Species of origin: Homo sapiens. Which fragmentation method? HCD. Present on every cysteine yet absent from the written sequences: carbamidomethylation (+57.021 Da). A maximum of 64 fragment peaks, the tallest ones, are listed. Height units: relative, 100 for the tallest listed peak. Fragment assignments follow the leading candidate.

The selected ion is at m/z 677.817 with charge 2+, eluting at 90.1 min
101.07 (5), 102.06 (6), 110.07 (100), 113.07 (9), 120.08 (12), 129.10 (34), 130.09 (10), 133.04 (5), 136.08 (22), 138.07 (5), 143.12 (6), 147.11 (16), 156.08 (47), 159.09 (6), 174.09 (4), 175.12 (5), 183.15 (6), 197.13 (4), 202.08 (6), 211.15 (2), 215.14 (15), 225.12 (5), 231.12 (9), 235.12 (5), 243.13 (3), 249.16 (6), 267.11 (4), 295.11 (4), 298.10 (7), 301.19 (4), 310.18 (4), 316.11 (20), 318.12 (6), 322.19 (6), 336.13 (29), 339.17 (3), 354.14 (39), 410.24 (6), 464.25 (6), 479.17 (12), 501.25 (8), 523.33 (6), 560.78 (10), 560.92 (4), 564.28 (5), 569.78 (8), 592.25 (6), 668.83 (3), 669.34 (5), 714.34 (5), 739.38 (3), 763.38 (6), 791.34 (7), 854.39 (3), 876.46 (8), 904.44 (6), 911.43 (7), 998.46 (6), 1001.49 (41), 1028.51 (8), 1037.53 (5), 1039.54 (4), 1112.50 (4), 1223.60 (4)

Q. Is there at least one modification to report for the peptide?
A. No, there is none to report.

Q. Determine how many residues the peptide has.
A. It contains 11 residues.

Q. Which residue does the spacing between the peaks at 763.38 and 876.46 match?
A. They sit 113.08 apart, and that matches leucine or isoleucine (L/I) (residue mass 113.08).

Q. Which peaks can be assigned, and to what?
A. 156.08 [y1+], 316.11 [y2+], 479.17 [y3+], 592.25 [y4+], 791.34 [y6+], 904.44 [y7+], 1001.49 [y8+], 501.25 [y8++], 569.78 [y9++], 354.14 [b3+], 564.28 [b5+], 763.38 [b7+], 876.46 [b8+], 138.07 [y1-H2O+], 298.10 [y2-H2O+], 336.13 [b3-H2O+], 183.15 [int PL-CO], 211.15 [int PL], 235.12 [int HP], 267.11 [int EH], 410.24 [int PLAQ], 523.33 [int PLAQL], 101.07 [imm. Q], 102.06 [imm. E], 110.07 [imm. H], 133.04 [imm. C(cam)], 136.08 [imm. Y]

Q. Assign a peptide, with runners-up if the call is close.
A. SEHPLAQLYCH (almost certain)

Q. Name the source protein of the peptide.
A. cGMP-specific 3',5'-cyclic phosphodiesterase (PDE5A, O76074), residues 668 to 678.